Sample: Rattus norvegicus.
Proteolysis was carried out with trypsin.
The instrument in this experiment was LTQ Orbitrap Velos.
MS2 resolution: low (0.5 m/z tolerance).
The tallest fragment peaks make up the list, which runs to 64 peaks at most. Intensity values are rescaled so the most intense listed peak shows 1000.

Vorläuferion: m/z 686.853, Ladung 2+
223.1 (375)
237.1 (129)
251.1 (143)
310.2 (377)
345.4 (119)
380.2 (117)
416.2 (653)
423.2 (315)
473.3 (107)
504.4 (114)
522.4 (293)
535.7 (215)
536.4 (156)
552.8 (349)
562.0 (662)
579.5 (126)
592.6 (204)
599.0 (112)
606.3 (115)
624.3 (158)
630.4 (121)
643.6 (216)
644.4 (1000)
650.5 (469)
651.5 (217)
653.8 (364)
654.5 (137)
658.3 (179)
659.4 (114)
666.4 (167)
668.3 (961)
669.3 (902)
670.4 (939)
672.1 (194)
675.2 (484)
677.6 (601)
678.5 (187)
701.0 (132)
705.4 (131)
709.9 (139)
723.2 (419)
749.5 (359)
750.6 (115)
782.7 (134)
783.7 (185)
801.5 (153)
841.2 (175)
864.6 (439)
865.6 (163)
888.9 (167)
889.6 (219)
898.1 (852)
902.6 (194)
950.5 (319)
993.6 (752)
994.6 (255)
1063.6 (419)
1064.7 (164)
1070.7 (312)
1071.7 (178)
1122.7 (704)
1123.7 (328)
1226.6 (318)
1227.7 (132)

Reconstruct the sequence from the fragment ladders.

The precursor m/z of 686.853 at charge 2+ translates to a neutral mass of 1371.691 Da.

y ladder as read from the C-terminus, with water plus a proton (19.018) as the base:
y2 310.2: +291.2 = maybe C(+57.02) + M, or K/Q + Y; order not shown
y3 423.2: +113.0 = L/I
y4 522.4: +99.2 = V
y5 650.5: +128.1 = K/Q
y6 749.5: +99.0 = V
y7 864.6: +115.1 = D
y8 993.6: +129.0 = E
y9 1122.7: +129.1 = E
Subtract the last y ion from the whole peptide (MH+): 250.0 = maybe H + L/I, or S + Y; order not shown

b ladder from the N-terminus, baseline proton = 1.007:
b2 251.1: +250.1 = maybe H + L/I, or S + Y; order not shown
b3 380.2: +129.1 = E
b5 624.3: +244.1 = maybe D + E, or F + P, or L/I + M, or M(+15.99) + P; order not shown
b6 723.2: +98.9 = V
b8 950.5: +227.3 = maybe A + R, or K/Q + V, or L/I + N; order not shown
b9 1063.6: +113.1 = L/I
b10 1226.6: +163.0 = Y
Beyond the last b ion, up to the whole peptide (MH+, less water): 128.1 = K/Q

Result: [gap 250.1]EEDV(K/Q)VLY(K/Q), incomplete where a mass is shown. L is written for L/I.

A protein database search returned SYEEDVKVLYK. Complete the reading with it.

250.1 Da is SY, whose residues add up to 250.095.
Peptide mass: 1371.692 Da (calculated).

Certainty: firm, 99%
Peaks accounted for: a2 (223.1), b2 (251.1), y2 (310.2), b3 (380.2), y3 (423.2), y4-H2O (504.4), y4 (522.4), y9(2+) (562.0), b5-H2O (606.3), b5 (624.3), y10(2+) (643.6), y5 (650.5), y5+i (651.5), parent-H2O(2+) (677.6), b6-H2O (705.4), b6 (723.2), y6 (749.5), y6+i (750.6), y7 (864.6), y7+i (865.6), b8 (950.5), y8 (993.6), y8+i (994.6), b9 (1063.6), b9+i (1064.7), y9 (1122.7), y9+i (1123.7), b10 (1226.6), b10+i (1227.7)